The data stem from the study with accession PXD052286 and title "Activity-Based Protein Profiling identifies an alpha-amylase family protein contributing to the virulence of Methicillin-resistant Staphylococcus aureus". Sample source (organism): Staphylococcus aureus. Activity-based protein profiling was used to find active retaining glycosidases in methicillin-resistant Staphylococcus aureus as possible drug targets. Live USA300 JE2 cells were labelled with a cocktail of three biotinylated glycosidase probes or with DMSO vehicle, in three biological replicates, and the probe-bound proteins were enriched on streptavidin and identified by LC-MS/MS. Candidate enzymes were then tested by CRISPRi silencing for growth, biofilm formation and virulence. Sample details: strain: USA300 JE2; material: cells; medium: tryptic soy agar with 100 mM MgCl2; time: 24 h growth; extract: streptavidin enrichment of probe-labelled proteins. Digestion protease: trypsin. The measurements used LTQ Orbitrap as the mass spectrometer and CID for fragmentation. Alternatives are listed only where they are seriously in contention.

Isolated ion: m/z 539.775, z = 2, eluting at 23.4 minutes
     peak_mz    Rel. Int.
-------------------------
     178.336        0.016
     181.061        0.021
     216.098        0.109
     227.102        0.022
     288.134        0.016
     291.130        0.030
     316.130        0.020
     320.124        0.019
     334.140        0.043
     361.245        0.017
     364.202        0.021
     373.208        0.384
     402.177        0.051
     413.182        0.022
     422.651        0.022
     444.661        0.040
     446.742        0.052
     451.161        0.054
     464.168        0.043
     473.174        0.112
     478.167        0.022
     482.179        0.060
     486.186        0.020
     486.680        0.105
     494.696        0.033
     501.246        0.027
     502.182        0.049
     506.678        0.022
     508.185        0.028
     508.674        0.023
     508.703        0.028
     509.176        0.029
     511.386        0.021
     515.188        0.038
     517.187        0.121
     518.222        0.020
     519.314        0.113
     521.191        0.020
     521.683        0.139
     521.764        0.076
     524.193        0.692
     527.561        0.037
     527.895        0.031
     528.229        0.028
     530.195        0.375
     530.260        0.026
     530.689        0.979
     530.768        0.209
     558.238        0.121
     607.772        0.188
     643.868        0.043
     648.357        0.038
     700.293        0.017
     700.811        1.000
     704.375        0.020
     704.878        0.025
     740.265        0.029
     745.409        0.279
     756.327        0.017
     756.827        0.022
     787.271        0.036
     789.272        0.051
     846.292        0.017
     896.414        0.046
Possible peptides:
1. EGFPEGTTIK | 99%
Molecular formula: C48H75N11O17
Calculated monoisotopic mass: 1077.5342 Da
Bond coverage: 5 of 9
Protein: Chaperone protein ClpB (clpB, Q99VB5)
Organism: Staphylococcus aureus
Precursor neutral mass: 1077.535 Da
Fragment matches: 316.130: b3-H2O, 334.140: b3, 361.245: y3, 364.202: y7-H2O²⁺, 373.208: y7²⁺, 413.182: b4-H2O, 446.742: y8²⁺, 519.314: y5, 530.768: parent-H2O²⁺, 648.357: y6, 700.293: b7-H2O, 745.409: y7